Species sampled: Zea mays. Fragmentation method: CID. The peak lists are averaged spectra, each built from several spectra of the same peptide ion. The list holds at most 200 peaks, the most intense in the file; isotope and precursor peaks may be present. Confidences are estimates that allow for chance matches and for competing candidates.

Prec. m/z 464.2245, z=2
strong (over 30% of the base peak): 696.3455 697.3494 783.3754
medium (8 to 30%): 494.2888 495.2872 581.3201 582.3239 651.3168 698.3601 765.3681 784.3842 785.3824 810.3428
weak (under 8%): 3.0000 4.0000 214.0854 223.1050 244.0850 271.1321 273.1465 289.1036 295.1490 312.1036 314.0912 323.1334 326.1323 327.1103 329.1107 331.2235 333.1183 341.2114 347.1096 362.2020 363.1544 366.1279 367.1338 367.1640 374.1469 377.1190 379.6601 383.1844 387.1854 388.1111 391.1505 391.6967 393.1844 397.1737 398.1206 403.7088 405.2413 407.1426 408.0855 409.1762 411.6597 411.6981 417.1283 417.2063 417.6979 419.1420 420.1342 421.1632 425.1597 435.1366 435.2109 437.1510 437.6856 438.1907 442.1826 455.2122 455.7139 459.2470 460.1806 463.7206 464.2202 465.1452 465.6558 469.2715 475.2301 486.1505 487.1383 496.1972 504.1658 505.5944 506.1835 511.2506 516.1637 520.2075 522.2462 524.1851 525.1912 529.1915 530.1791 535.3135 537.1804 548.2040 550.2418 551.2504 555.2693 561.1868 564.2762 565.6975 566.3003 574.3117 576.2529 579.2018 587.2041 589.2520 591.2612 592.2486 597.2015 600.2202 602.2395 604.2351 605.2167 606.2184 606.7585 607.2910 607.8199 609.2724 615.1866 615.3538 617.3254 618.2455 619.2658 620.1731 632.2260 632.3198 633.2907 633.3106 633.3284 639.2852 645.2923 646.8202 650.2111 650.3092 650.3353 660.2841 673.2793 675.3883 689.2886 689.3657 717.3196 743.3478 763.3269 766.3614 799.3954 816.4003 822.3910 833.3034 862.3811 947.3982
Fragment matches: y4 at 494.2888 | y5 +S at 581.3201 | y6 +N[+0.9840] at 696.3455 | y7 +S at 783.3754 | b6 at 597.2015 | y7-H2O at 765.3681 | y7-H2O++ at 383.1844 | p-H2O++ at 455.2122 | p++ at 464.2202 | N[+0.9840]SY internal at 366.1279 | SSN[+0.9840]S internal at 377.1190 | SYAI internal at 435.2109 | p-H2O++ M+1 at 455.7139 | y5 M+1 at 582.3239 | y6 M+1 at 697.3494 | y6 M+2 at 698.3601 | y7-H2O M+1 at 766.3614 | y7 M+1 at 784.3842 | y7 M+2 at 785.3824
Peptide call: GSSN[+0.9840]SYAIK
Reliability: 99%
Modified residues: deamidation on N4
Share of listed intensity explained: 47%